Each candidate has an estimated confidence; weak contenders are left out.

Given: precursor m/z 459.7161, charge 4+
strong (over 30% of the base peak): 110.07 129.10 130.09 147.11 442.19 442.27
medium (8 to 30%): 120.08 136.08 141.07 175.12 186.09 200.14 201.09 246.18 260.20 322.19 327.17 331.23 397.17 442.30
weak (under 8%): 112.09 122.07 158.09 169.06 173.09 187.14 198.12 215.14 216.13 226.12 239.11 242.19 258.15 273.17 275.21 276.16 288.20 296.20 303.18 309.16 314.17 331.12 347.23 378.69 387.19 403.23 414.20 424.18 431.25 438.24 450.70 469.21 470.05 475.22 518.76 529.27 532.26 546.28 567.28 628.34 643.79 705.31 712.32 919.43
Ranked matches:
1. ANNIHTHEGGTHESGFK	probable
Modifications: none
Chemical formula: C77H114N26O27
Monoisotopic mass: 1834.8347 Da
Mass error: +0.3 ppm
Backbone bonds with an ion: 7 of 16
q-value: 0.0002
Residues whose order the peaks leave open: A1-N2, N3-I4, T6-E8, G9-H12, S14-F16
Marked peaks:
mz,ion
110.07,imm H
120.08,imm F
129.10,y1-H2O
130.09,y1-NH3
147.11,y1
158.09,a2
169.06,b2-NH3
186.09,b2
438.24,y4
450.70,b8-NH3^2+
475.22,y13^3+
532.26,b5-H2O
567.28,y5
643.79,y12^2+
712.32,y13^2+
919.43,y9

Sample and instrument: Proteolytic enzyme: trypsin. Data were collected with HCD fragmentation on Orbitrap Exploris 480.